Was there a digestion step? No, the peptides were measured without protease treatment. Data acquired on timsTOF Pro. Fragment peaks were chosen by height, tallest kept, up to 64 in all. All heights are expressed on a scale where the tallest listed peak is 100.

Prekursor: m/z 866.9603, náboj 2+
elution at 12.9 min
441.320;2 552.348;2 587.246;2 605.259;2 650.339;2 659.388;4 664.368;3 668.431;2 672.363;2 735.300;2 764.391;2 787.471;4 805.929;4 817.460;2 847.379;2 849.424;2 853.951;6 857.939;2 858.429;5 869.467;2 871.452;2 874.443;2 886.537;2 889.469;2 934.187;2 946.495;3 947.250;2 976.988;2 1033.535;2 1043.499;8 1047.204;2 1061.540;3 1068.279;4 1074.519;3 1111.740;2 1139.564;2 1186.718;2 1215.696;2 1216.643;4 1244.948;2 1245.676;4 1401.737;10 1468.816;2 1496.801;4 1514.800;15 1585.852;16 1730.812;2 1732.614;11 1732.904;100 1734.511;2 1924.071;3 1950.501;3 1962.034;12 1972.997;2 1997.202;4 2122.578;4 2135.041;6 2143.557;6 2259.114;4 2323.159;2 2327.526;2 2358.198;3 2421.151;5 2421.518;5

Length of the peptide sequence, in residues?
15 residues.

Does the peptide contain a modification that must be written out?
Yes, namely acetylation on the N-terminus.

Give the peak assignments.
1732.90 = prec | 1585.85 = b14 | 1514.80 = b13 | 1401.74 = b12 | 1496.80 = b13-18 | 787.47 = y7 | 1074.52 = b9 | 605.26 = b5 | 587.25 = b5-18 | 847.38 = b7 | 1215.70 = y11 | 886.54 = y8 | 857.94 = prec-18^2+

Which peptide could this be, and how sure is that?
[Acetyl]-TMDKSELVQKAKLAE (very strong, 99%)

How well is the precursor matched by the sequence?
Theoretical m/z 866.9611; mass error -0.9 ppm.

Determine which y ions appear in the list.
y7, y8 and y11.